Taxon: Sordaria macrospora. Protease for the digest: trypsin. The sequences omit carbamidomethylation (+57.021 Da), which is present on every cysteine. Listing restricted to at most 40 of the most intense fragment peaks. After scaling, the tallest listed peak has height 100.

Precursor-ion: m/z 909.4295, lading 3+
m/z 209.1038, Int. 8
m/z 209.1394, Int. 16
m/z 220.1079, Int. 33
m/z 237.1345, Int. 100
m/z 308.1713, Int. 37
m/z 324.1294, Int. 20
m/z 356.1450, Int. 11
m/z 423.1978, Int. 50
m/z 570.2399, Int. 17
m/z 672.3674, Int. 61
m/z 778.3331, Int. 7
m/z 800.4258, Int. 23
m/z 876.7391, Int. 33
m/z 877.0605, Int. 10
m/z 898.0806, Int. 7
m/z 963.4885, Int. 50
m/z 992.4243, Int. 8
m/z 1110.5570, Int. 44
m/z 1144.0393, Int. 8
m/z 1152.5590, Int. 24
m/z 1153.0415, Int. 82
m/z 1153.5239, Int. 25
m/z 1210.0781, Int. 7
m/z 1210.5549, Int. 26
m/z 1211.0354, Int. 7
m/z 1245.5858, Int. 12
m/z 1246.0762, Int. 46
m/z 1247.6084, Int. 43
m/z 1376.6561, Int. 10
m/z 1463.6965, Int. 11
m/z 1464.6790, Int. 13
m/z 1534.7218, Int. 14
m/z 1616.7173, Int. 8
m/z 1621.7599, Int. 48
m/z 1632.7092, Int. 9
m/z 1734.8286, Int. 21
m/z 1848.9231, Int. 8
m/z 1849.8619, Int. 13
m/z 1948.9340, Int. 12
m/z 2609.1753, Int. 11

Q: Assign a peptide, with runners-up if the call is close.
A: VHADPEEVDISASEHFYQPTTTPR
Confidence: 0.99

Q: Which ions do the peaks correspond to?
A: 672.3674: y6, 800.4258: y7, 963.4885: y8, 1110.5570: y9, 1247.6084: y10, 1376.6561: y11, 1463.6965: y12, 1534.7218: y13, 1621.7599: y14, 1734.8286: y15, 1849.8619: y16, 1948.9340: y17, 1245.5858: y22++, 237.1345: b2, 308.1713: b3, 423.1978: b4, 778.3331: b7, 992.4243: b9, 1616.7173: b15, 1144.0393: y20-NH3++, 2609.1753: y23-H2O, 209.1394: a2, 209.1038: int. HA, 324.1294: int. HAD, 356.1450: int. PEE, 570.2399: int. PEEVD

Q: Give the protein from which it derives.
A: Uncharacterized protein (SMACR_06737, A0A8S8ZRH3), residues 76 to 99.